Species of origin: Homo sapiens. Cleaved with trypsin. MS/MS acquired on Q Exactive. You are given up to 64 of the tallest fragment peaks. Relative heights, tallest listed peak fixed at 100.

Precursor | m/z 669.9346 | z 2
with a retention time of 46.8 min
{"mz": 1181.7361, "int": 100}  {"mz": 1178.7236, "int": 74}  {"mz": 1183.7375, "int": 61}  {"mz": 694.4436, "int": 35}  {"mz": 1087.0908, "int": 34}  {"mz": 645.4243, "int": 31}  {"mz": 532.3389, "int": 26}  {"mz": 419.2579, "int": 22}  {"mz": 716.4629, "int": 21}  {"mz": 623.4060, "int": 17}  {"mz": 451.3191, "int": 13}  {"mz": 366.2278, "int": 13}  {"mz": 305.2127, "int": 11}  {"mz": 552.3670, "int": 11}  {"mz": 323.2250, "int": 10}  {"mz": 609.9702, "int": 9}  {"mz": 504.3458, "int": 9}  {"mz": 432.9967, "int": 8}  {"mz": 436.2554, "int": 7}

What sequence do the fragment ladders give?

Neutral mass 1337.855 Da (precursor m/z 669.9346, 2+).

From a start of water plus a proton (19.018), the y ions read from the C-terminal end:
y1 451.3191: +432.3013 = K(+304.21)
y2 552.3670: +101.0479 = T
y3 623.4060: +71.0390 = A
y4 694.4436: +71.0376 = A
From the last y ion to the whole peptide (MH+): 644.42 = a gap of unknown composition

b fragments, read from the N-terminus, starting with one proton (1.007):
b1 419.2579: +418.2506 = N with the terminal +304.21
b2 532.3389: +113.0810 = L/I
b3 645.4243: +113.0854 = L/I
b4 716.4629: +71.0386 = A
From the final b ion to the full peptide (MH+, water subtracted): 604.39 = a gap of unknown composition

Answer: the peptide is (tmtpro)-NLIAATK(tmtpro), with calculated mass 1337.853 Da. The steps do not tell L from I, so the letters chosen there are not shown by the ladders.

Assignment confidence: 99%
Matched peaks:
- 305.2127: cleaved tag
- 419.2579: b1
- 451.3191: y1
- 504.3458: a2
- 532.3389: b2
- 552.3670: y2
- 623.4060: y3
- 645.4243: b3
- 694.4436: y4
- 716.4629: b4